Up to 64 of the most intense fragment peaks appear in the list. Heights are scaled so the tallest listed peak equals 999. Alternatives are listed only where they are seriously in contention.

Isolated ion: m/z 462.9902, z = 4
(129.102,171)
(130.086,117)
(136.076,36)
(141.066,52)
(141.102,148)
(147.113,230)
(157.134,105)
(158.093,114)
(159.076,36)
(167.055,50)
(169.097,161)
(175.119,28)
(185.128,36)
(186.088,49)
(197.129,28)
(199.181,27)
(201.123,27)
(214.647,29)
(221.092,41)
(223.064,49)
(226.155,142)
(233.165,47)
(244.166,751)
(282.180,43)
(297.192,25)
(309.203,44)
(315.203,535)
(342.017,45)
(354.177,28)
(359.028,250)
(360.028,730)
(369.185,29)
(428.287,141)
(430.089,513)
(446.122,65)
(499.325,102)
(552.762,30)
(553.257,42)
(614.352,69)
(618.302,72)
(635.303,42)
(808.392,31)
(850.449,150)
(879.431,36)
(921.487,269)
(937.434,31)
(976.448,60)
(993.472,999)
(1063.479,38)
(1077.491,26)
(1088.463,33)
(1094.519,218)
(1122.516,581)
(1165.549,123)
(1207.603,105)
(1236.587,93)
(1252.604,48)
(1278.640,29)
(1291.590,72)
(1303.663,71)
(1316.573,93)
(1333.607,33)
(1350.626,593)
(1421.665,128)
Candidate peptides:
  NAPAIIFIDELDAIAPK and a calcium ion in place of two protons (+37.947 Da), position not fixed by the fragments, 90%
Taxon: Mus musculus; Precursor neutral mass: 1847.932 Da
Labelled peaks:
129.10 → y1-H2O
130.09 → y1-NH3
141.10 → internal-AP-CO
147.11 → y1
157.13 → internal-AI-CO
158.09 → a2
169.10 → internal-AP
185.13 → internal-AI
186.09 → b2
214.65 → y4^2
226.16 → y2-H2O
244.17 → y2
282.18 → internal-PAI
297.19 → y3-H2O
315.20 → y3
354.18 → b4
428.29 → y4
499.33 → y5
552.76 → y10-H2O^2
553.26 → y10-NH3^2
614.35 → y6
635.30 → y11^2
976.45 → b9-NH3
993.47 → b9
1094.52 → a10
1122.52 → b10
1333.61 → b12-NH3
1350.63 → b12
1421.67 → b13

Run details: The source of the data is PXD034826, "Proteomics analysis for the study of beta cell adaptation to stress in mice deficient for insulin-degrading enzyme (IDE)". Sample origin: Mus musculus. Sample details: strain: NOD; material: pancreatic islets. Digestion enzyme: trypsin. Tandem mass spectra were obtained on timsTOF. Peaks come from MaxQuant's processed lists, in which most multiply charged fragments are given as 1+.